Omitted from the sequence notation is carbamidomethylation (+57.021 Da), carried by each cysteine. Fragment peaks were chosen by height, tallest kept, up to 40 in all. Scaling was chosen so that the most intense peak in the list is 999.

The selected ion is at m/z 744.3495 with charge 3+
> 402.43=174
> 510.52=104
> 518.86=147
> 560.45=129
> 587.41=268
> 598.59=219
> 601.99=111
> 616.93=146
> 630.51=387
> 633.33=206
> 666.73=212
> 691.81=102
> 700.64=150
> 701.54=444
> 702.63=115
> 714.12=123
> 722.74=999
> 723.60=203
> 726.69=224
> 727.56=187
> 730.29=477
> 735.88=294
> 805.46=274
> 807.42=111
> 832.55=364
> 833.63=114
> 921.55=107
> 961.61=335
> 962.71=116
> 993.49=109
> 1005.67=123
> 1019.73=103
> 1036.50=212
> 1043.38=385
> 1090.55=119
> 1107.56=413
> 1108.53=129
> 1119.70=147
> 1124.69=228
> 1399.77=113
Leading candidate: (carb)-RCLNYGNDAYEMALDRVK 0.75
Peak labels: {"402.43": "y3", "630.51": "y5", "701.54": "y6", "832.55": "y7", "961.61": "y8", "1124.69": "y9", "598.59": "y10^2", "587.41": "b4", "807.42": "b6", "921.55": "b7", "1036.50": "b8", "518.86": "b8^2", "1107.56": "b9", "1399.77": "b11", "700.64": "b11^2", "993.49": "b16^2", "1043.38": "b17^2", "1090.55": "b9-NH3", "702.63": "y6+i", "833.63": "y7+i", "962.71": "y8+i", "1108.53": "b9+i"}

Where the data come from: The sample is from Bacillus subtilis subsp. subtilis str. 168. Sample conditions: strain: 168 trp+; material: cells; extract: Lys-C digest; method: LTQ Orbitrap Elite, CID. Fragmentation was carried out by CID. Fragment masses are of low resolution, good to about 0.5 m/z.